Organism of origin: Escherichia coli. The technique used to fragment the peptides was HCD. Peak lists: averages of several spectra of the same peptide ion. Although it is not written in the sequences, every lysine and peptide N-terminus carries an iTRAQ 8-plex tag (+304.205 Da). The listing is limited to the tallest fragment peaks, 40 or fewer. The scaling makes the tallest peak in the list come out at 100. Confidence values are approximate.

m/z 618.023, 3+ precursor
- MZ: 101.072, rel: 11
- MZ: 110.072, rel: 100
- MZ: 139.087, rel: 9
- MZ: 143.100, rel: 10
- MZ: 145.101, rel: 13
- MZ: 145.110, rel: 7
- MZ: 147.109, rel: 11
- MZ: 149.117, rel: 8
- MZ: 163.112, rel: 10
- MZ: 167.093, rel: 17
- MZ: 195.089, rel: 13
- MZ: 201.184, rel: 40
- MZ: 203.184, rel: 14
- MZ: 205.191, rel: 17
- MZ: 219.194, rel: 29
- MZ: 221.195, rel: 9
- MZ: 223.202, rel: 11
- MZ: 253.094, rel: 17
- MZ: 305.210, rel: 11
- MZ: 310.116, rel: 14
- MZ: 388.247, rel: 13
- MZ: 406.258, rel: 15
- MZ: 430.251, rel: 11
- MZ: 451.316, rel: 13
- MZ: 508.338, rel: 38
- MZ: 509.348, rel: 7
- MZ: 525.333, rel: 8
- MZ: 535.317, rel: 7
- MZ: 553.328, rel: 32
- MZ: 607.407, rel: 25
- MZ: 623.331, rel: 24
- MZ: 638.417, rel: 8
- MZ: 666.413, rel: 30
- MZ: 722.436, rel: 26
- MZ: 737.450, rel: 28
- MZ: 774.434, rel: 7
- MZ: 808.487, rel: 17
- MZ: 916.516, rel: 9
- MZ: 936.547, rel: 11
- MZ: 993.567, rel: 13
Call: TFIAAQGHDVGK
Confidence: 0.99
Modified residues: only the fixed ones | Elemental formula: C69[13C]14H134N22[15N]2O23 | Calculated monoisotopic mass: 1851.0464 Da | Cleavages seen: 11 of 11 | Protein: Phosphoglycerate kinase (pgk, P0A799)
Ions assigned:
451.316 y1
508.338 y2
607.407 y3
722.436 y4
430.251 y5 2+
916.516 y6
406.258 b1
553.328 b2
666.413 b3
737.450 b4
808.487 b5
936.547 b6
993.567 b7
623.331 b9 2+
535.317 b2-H2O
525.333 a2
638.417 a3
167.093 internal-GH-CO
195.089 internal-GH
253.094 internal-HD
310.116 internal-GHD
101.072 imm Q
110.072 imm H
305.210 intact tag
509.348 y2 iso1